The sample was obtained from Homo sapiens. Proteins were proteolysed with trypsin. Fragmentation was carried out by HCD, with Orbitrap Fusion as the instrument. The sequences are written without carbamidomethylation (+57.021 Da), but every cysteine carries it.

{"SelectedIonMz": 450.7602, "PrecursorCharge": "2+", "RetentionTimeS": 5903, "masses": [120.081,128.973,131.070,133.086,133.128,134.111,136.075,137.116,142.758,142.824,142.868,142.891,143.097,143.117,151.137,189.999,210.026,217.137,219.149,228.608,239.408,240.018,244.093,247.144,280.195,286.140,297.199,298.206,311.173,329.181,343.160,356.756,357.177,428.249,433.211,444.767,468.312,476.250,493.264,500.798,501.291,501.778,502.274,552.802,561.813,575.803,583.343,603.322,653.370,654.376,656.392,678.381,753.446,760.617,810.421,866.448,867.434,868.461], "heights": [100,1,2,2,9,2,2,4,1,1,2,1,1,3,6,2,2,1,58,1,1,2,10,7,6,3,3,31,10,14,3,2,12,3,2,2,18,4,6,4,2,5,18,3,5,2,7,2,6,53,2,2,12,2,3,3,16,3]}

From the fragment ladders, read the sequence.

The precursor appears at m/z 450.7602 with charge 2+; its neutral mass is 899.506 Da.

Starting from water plus a proton (19.018), the y series reads from the C-terminus:
y1 151.137: +132.119 = K(+4.03)
y2 298.206: +147.069 = F
y4 468.312: +170.106 = a gap that fits A + V, or G + L/I (order open)
y5 583.343: +115.031 = D
y6 654.376: +71.033 = A
y7 753.446: +99.070 = V
What is left from the last y ion to MH+: 147.07 = F

b series from the N-terminal end, starting value H+ (1.007):
b2 247.144: +246.137 = a gap that fits F + V (order open)
b 433.211: +186.067 = a gap that fits W, or A + D, or E + G (order open)
b 603.322: +170.111 = a gap that fits A + V, or G + L/I (order open)
MH+ less water exceeds the last b ion by 279.18, corresponding to a stretch of undetermined residues

From these steps alone: FVAD[gap 170.111]FK[Label:2H(4)].

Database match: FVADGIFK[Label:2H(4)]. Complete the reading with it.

GI accounts for the 170.111 gap (calc. 170.106).
The whole peptide comes to 899.505 Da, against 899.506 measured.

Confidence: very strong
What each peak is: 120.081 = immonium F, 133.128 = y1-18, 134.111 = y1-17, 151.137 = y1, 219.149 = a2, 244.093 = internal ADG, 247.144 = b2, 280.195 = y2-18, 286.140 = internal VAD, 298.206 = y2, 343.160 = internal VADG, 357.177 = internal ADGI, 433.211 = b4, 468.312 = y4, 583.343 = y5, 603.322 = b6, 654.376 = y6, 753.446 = y7